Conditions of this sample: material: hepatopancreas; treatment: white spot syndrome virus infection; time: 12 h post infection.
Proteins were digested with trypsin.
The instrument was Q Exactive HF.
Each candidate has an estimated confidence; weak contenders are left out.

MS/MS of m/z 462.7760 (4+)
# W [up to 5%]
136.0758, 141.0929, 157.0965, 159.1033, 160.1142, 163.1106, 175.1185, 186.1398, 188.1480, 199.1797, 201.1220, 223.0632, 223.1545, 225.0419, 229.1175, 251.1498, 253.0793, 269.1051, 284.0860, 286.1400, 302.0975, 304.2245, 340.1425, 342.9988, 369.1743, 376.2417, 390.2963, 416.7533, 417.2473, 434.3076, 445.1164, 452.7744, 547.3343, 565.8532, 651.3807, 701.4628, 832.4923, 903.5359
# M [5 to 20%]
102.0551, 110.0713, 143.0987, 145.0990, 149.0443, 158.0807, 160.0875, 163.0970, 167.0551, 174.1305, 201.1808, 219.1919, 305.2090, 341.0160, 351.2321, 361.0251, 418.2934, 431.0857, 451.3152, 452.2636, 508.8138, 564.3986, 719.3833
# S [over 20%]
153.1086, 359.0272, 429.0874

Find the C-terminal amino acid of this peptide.
The residue is lysine (K).

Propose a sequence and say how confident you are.
(+304.21)-LEGDLLAMHLK(+304.21)
ID confidence: almost certain

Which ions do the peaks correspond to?
102.0551 is imm. E | 110.0713 is imm. H | 284.0860 is int EGD-H2O | 286.1400 is int GDL | 302.0975 is int EGD | 305.2090 is tag ion | 340.1425 is int AMH | 351.2321 is y3^2+ | 390.2963 is a1 | 416.7533 is y4^2+ | 418.2934 is b1 | 451.3152 is y1 | 452.2636 is y5^2+ | 508.8138 is y6^2+ | 547.3343 is b2 | 564.3986 is y2 | 651.3807 is y9^2+ | 701.4628 is y3 | 719.3833 is b4 | 832.4923 is y4 | 903.5359 is y5

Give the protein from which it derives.
RRM domain-containing protein (C7M84_010173, A0A3R7PMP3), residues 65 to 75.

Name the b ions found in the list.
b1, b2 and b4.

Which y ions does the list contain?
y1, y2, y3, y4, y5, y6 and y9.

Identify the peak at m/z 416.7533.
mz=416.7533; ion=y4^2+; description=the last 4 residues (MHLK), charge 2+